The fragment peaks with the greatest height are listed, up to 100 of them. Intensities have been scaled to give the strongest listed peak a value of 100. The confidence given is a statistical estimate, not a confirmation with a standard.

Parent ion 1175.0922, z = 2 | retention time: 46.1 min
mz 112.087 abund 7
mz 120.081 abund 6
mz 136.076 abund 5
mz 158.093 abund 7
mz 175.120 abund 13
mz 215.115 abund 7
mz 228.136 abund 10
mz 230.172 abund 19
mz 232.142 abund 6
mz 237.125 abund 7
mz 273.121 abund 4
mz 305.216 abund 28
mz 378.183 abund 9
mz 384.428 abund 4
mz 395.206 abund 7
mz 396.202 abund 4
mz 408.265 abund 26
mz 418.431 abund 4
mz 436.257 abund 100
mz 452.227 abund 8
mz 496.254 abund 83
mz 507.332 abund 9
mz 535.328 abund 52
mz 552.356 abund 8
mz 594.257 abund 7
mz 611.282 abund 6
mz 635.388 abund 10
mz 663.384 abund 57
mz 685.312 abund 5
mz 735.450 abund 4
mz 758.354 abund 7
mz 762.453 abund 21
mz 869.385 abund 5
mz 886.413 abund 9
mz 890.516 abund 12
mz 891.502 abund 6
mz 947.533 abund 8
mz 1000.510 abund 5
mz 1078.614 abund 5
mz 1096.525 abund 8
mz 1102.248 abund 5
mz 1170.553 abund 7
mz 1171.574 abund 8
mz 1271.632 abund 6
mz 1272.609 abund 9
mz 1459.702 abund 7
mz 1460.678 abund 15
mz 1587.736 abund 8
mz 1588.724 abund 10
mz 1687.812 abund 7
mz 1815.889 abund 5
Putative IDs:
  (+304.21)-MVQVQGMTGNIQFDTYGR	99%
Mass error: +5.1 ppm
Bond coverage: 14 of 17
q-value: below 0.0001
Protein match: Glutamate receptor 3 (Gria3, Q9Z2W9)
Order taken from the database: M7-T8, G9-I11
Explained peaks:
112.087: immonium R-NH3
120.081: immonium F
136.076: immonium Y
158.093: y1-NH3
175.120: y1
215.115: y2-NH3
228.136: int. VQ
232.142: y2
273.121: int. TGN
305.216: whole tag
378.183: y3-NH3
395.206: y3
408.265: a1
436.257: b1
496.254: y4
507.332: a2
535.328: b2
594.257: y5-NH3
611.282: y5
635.388: a3
663.384: b3
758.354: y6
762.453: b4
869.385: y7-NH3
886.413: y7
890.516: b5
947.533: b6
1096.525: y9-NH3
1170.553: y10
1587.736: y14

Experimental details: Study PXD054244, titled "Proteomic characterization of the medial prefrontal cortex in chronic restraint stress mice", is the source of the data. Sample species: Mus musculus. Sample details: material: medial prefrontal cortex. Proteins were cut into peptides with trypsin. Instrument of acquisition: Orbitrap Fusion Lumos.